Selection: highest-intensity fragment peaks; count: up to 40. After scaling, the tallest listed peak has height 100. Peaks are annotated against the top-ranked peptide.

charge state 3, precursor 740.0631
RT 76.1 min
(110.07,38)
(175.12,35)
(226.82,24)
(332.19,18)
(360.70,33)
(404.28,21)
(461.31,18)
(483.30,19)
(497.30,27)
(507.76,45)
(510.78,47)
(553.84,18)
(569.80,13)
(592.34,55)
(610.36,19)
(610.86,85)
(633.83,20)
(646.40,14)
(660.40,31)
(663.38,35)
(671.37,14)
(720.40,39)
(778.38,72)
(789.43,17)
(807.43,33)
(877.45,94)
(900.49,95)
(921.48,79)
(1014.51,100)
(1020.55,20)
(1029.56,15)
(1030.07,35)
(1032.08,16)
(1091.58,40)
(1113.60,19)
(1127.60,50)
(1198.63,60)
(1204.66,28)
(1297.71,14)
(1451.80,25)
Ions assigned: y1 +R = 175.12 | y6 = 778.38 | y7 +V = 877.45 | y8 +H = 1014.51 | y8²⁺ = 507.76 | y9 +L = 1127.60 | y10 +A = 1198.63 | y11 +V = 1297.71 | b1 +(+304.21)-V = 404.28 | b2 +G = 461.31 | b3 +M = 592.34 | b4 +A = 663.38 | b5 +G = 720.40 | b6 +S = 807.43 | b7 +N = 921.48 | b8 +V = 1020.55 | b9 +A = 1091.58 | b10 +L = 1204.66 | b11²⁺ +H = 671.37 | b6-H2O = 789.43 | Imm-H = 110.07
Potential peptides:
  (+304.21)-VGMAGSNVALHVNNLFDR: 99%
Modifications: a TMTpro tag on the N-terminus
Monoisotopic mass: 2217.1649 Da
Precursor mass error: +1.2 ppm
Explained intensity: 61%
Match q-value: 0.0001
Observed mass: 2217.167 Da

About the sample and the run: The protease here was trypsin. Instrument used: Orbitrap Fusion Lumos.